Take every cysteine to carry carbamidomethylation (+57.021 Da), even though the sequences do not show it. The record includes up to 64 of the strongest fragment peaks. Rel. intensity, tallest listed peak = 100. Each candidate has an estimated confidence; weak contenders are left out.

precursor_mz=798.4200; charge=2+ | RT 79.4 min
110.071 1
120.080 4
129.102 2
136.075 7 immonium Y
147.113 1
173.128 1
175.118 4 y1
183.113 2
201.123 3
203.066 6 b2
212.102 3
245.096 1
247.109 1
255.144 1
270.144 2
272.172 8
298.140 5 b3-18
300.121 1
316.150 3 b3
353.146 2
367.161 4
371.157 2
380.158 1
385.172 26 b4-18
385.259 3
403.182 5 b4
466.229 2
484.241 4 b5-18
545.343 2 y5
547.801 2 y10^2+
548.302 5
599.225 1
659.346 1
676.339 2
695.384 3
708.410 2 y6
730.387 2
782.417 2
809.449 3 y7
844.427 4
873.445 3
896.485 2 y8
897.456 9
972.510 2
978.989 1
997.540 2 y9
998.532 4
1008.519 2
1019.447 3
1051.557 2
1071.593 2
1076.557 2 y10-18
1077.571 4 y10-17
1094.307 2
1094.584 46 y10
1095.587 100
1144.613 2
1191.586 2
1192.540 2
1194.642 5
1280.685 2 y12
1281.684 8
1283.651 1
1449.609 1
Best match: DSLSVPTSTYASVLR, 0.99
Chemical formula: C69H114N18O25
Theoretical neutral mass: 1594.8203 Da
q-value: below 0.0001
Protein match: Uncharacterized protein (TGME49_252340, S8FDU5)
Protein positions: 571-585
Precursor neutral mass: 1594.825 Da

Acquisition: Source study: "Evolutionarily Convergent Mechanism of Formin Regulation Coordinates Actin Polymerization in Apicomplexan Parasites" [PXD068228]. The sample was obtained from Toxoplasma gondii ME49. Sample conditions: strain: ME49; extract: in-gel tryptic digest. Digestion was done with trypsin. Instrument used: Orbitrap Eclipse.